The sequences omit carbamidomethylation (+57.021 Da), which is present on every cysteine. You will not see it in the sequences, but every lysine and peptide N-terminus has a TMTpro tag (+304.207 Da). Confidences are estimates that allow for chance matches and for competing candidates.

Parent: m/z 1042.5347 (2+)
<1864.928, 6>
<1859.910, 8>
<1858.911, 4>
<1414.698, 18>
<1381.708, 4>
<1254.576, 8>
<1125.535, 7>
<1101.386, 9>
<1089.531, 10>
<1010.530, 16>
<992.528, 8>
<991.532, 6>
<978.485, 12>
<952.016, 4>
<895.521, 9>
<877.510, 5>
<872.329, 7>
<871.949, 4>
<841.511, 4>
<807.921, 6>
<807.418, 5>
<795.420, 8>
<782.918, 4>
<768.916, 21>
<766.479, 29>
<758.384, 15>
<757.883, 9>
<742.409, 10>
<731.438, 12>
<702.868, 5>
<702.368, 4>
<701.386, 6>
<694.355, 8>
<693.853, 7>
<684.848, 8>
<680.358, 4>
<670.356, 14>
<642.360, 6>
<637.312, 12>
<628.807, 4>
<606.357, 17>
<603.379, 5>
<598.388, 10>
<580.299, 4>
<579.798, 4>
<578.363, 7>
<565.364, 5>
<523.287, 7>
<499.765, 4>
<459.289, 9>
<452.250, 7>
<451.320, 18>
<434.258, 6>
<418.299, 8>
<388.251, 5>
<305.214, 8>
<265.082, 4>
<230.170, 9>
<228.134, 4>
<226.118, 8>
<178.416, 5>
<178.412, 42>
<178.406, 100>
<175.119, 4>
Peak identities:
y1 +K	451.320
y2 +F	598.388
y4 +PA	766.479
y5 +E	895.521
y9	1414.698
b1 +M[Oxidation]	452.250
b2 +A	523.287
b3 +F	670.356
y5-H2O	877.510
y6-H2O	992.528
b2-CH4SO	459.289
b3-CH4SO	606.357
b7-CH4SO	1125.535
b8-CH4SO	1254.576
a3	642.360
precursor-CH4SO^2	1010.530
intact tag	305.214
Proposed sequence: M[Oxidation]AFPCFDEPAFK, 0.90
Modifications: oxidation on M1
Chemical formula: C84[13C]14H144N16[15N]4O25S2
Theoretical neutral mass: 2083.0404 Da
Share of listed intensity explained: 30%
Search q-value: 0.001
Measured neutral mass: 2083.055 Da

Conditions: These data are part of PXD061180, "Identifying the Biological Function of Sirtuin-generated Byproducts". Species of origin: Homo sapiens. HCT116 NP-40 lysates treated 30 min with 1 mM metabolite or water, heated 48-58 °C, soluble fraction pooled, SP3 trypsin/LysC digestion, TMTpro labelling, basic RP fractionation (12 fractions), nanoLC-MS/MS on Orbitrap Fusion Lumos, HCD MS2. Sample details: strain: HCT116; material: cell lysate; extract: soluble fraction after 48-58 °C heat gradient; multiplexed treatments: water control, O-acetyl-ADP-ribose, ADP-ribose, nicotinamide, NAD, AMP (1 mM each). Proteins were digested with trypsin. Acquisition details: instrument Orbitrap Fusion Lumos, fragmentation HCD.